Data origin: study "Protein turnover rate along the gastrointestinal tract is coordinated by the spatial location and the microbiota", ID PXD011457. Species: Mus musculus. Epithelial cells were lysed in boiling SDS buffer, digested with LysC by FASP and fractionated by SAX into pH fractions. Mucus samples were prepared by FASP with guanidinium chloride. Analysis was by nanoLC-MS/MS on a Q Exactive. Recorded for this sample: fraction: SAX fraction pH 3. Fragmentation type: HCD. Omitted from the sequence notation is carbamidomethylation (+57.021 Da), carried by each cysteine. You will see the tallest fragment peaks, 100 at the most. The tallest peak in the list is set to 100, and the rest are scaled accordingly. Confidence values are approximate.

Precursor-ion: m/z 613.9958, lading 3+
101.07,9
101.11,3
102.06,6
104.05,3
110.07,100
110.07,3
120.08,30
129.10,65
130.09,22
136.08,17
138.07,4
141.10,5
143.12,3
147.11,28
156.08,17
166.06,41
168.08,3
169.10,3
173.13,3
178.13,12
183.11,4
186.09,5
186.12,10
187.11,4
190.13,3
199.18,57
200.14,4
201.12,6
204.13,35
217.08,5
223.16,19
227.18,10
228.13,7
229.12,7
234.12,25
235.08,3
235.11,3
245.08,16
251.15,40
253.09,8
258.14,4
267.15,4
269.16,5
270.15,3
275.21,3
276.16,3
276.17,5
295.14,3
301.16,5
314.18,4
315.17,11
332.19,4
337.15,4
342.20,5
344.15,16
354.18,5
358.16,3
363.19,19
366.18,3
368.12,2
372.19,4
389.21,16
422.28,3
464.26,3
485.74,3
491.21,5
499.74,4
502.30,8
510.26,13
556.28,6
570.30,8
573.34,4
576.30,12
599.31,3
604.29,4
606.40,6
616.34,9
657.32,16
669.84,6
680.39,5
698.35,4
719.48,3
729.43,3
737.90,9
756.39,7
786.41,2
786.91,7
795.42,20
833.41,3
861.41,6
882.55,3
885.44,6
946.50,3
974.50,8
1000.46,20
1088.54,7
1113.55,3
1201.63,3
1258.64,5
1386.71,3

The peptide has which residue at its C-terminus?
K = lysine.

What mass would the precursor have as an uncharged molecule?
Neutral mass: 1838.966 Da; formula: (m/z − 1.00728) × 3.

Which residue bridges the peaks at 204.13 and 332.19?
A difference of 128.06 is observed; it matches glutamine (Q), residue mass 128.06.

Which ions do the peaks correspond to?
y1 at 147.11 | y2 at 204.13 | y3 at 332.19 | y4 at 389.21 | y5 at 502.30 | y6 at 616.34 | y7 at 729.43 | y10^2 at 573.34 | y12^2 at 680.39 | y13^2 at 737.90 | y14^2 at 795.42 | y15^3 at 576.30 | b2 at 251.15 | b3 at 366.18 | b8^2 at 499.74 | b9^2 at 556.28 | b11^2 at 669.84 | y1-H2O at 129.10 | y1-NH3 at 130.09 | y2-H2O at 186.12 | y2-NH3 at 187.11 | y3-H2O at 314.18 | y3-NH3 at 315.17 | y4-NH3 at 372.19 | y6-NH3 at 599.31 | y14-H2O^2 at 786.41 | y14-NH3^2 at 786.91 | a2 at 223.16 | internal HN(deam)D at 368.12 | imm. Q at 101.07 | imm. K at 101.11 | imm. H at 110.07 | imm. F at 120.08

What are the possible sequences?
IHN(deam)DVDRFLINLGQGK
Est. probability: 99%